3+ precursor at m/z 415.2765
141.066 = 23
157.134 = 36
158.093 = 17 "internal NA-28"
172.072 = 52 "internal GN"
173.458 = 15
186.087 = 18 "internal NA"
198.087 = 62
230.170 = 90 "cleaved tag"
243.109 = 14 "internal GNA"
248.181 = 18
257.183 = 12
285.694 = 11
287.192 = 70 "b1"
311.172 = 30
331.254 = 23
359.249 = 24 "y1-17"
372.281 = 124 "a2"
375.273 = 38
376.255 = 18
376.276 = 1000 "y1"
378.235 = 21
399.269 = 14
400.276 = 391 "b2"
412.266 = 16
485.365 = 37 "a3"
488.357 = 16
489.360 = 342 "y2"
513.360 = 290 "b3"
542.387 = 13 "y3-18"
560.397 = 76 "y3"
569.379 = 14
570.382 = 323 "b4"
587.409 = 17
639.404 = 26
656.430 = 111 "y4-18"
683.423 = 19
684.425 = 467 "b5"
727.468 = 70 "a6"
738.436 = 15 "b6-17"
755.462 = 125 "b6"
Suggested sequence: [TMT6plex]-GILGNAIK[TMT6plex]
How sure: 0.99
Modifications: a TMT 6/10/11-plex tag on the N-terminus and a TMT 6/10/11-plex tag on K8
Explained intensity: 90%
Bond coverage: 7 of 7
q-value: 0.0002
Protein match: Phospholipid hydroperoxide glutathione peroxidase GPX4 (GPX4, P36969)
Organism: Homo sapiens
Observed mass: 1242.808 Da
Stretches of unproven order: none

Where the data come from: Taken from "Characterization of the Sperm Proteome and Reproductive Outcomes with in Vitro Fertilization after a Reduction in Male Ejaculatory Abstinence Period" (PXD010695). Species: Homo sapiens. Sample details: material: sperm from semen; clinical group: normal. Proteolysis: trypsin. The mass spectrometer used was Orbitrap Fusion, with HCD as the fragmentation method.